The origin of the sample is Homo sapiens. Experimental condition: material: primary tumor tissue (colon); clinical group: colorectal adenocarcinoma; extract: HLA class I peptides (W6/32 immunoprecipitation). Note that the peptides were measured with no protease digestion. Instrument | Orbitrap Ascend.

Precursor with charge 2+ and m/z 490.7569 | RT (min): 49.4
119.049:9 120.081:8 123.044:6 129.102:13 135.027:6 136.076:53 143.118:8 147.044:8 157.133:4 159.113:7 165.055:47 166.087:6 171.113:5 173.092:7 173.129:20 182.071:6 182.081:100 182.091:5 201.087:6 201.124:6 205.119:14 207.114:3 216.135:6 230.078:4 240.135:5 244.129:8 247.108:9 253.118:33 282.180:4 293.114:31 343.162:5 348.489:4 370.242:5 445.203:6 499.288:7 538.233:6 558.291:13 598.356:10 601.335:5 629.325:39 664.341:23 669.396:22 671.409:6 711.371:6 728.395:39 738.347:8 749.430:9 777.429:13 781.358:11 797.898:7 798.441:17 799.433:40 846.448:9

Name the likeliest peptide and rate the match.
  SKNDLAVAY (0.99)

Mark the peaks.
136.076 Y immonium, 143.118 AV-CO internal, 171.113 AV internal, 182.081 y1, 216.135 b2, 230.078 ND internal, 253.118 y2, 343.162 NDL internal, 445.203 b4, 558.291 b5, 601.335 a6, 629.325 b6, 711.371 b7-NH3, 728.395 b7, 799.433 b8

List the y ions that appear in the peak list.
y1 and y2.

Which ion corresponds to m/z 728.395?
m/z 728.395 is identified as b7, representing the first 7 residues (SKNDLAV), charge 1+.